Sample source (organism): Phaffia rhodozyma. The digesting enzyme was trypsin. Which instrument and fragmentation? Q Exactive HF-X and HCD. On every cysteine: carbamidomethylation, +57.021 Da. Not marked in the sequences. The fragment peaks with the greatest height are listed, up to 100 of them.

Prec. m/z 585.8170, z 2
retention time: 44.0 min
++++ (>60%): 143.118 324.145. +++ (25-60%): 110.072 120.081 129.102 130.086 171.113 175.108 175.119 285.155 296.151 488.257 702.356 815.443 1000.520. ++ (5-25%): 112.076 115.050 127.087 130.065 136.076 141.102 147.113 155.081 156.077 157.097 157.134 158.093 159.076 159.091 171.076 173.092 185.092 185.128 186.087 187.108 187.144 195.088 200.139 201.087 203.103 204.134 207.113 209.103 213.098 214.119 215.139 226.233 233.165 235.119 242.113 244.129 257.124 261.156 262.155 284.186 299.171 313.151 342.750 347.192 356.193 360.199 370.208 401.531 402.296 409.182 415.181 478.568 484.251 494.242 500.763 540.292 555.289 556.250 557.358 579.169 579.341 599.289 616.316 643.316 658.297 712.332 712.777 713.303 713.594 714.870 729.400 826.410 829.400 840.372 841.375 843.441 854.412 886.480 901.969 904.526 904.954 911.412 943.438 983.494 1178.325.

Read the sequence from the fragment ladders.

The precursor at m/z 585.8170, charge 2+, has a neutral mass of 1169.619 Da.

y series from the C-terminal end, starting value H2O + H+ (19.018):
y1 147.113: +128.095 = K
y3 347.192: +200.079 = possibly A + E (order not shown)
y4 484.251: +137.059 = H
y5 555.289: +71.038 = A
y6 702.356: +147.067 = F
y7 815.443: +113.087 = L/I
y8 886.480: +71.037 = A
y9 1000.520: +114.040 = N
The whole peptide (MH+) lies 170.11 above the last y ion, matching possibly A + V, or G + L/I (order not shown)

The b ladder begins at 1.007 (a proton) and is read from the N-terminus:
b2 171.113: +170.106 = possibly A + V, or G + L/I (order not shown)
b3 285.155: +114.042 = N
b4 356.193: +71.038 = A

Putting the steps together: [170.106]NALFAH[200.079]K. This is not a full sequence. Read L as L or I.

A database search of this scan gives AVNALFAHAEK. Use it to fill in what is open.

Gap 170.106 -> AV (170.106)
Gap 200.079 -> AE (200.080)
Calculated mass 1169.619 Da; observed 1169.619 Da.

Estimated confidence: almost certain
Peak identities:
- 110.072: immonium H
- 120.081: immonium F
- 129.102: y1-H2O
- 130.086: y1-NH3
- 143.118: a2
- 147.113: y1
- 171.113: b2
- 285.155: b3
- 299.171: int(NAL)
- 347.192: y3
- 356.193: b4
- 409.182: int(AHAE)
- 484.251: y4
- 500.763: y9(2+)
- 555.289: y5
- 702.356: y6
- 815.443: y7
- 886.480: y8
- 983.494: y9-NH3
- 1000.520: y9